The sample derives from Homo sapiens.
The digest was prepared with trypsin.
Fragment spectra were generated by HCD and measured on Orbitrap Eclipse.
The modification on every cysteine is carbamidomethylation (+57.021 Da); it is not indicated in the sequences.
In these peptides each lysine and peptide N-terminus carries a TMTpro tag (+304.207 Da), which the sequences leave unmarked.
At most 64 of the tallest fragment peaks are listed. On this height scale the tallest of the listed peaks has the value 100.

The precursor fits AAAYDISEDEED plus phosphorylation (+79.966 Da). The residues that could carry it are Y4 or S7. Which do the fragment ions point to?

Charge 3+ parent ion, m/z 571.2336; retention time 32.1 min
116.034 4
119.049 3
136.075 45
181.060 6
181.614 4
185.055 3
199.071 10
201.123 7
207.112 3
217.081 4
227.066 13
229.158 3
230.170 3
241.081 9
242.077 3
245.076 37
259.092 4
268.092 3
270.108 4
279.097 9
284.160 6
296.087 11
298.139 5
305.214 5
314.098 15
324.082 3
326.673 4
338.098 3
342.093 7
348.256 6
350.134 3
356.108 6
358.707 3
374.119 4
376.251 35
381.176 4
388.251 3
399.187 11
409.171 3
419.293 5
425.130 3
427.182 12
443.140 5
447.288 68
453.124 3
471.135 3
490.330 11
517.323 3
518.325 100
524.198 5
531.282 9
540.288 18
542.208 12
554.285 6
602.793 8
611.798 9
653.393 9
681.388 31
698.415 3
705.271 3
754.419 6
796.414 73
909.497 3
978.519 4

The location is S7: AAAYDIS(+79.97)EDEED. The fragment evidence, b4+ at 681.388, b5+ at 796.414 and b6+ at 909.497, agrees with S7 but not with Y4.

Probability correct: 99%
Identified fragments:
* 376.251 = b1+
* 447.288 = b2+
* 518.325 = b3+
* 681.388 = b4+
* 796.414 = b5+
* 909.497 = b6+
* 116.034 = y1-H2O+
* 245.076 = y2-H2O+
* 374.119 = y3-H2O+
* 978.519 = b7-H3PO4+
* 348.256 = a1+
* 419.293 = a2+
* 490.330 = a3+
* 653.393 = a4+
* 241.081 = EE-H2O internal
* 259.092 = EE internal
* 279.097 = YD internal
* 350.134 = AYD internal
* 136.075 = Imm-Y
* 305.214 = whole tag